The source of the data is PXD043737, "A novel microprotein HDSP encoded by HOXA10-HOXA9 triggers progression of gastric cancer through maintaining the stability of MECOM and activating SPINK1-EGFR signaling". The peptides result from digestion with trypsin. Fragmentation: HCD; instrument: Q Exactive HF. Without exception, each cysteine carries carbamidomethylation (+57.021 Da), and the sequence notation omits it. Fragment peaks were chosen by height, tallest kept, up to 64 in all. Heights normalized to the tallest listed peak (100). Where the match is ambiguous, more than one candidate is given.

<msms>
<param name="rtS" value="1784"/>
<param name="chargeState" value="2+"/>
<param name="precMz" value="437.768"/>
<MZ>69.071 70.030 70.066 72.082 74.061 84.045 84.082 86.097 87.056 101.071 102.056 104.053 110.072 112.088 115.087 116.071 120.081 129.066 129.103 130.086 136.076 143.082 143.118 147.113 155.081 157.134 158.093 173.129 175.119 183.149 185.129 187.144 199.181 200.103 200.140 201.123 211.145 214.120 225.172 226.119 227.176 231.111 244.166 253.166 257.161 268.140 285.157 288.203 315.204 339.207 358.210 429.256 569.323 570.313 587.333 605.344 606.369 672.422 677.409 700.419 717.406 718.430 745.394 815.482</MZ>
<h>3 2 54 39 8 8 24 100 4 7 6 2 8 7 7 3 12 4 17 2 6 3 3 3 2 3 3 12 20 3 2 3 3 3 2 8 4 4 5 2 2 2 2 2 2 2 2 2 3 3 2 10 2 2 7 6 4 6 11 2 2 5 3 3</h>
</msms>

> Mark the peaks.
175.119 → y1 +R
288.203 → y2 +I
605.344 → y5 +VMS
718.430 → y6 +L
587.333 → b5
700.419 → b6 +I
158.093 → y1-NH3
358.210 → y3-NH3
253.166 → b2-NH3
569.323 → b5-H2O
570.313 → b5-NH3
672.422 → a6
429.256 → precursor-NH3++
173.129 → internal SI-CO
201.123 → internal SI
72.082 → imm V
86.097 → imm L/I
104.053 → imm M
112.088 → imm R-NH3

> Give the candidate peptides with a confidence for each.
RLVMSIR 95%

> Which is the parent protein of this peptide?
Replication protein A 70 kDa DNA-binding subunit (RPA1, P27694), residues 605 to 611; number of other genes with the same peptide: 1.

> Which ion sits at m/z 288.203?
m/z 288.203 = y2; the last 2 residues (IR), charge 1+.

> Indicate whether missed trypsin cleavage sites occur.
Cleavage was missed after R1, for a total of 1.

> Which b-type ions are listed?
b5 and b6.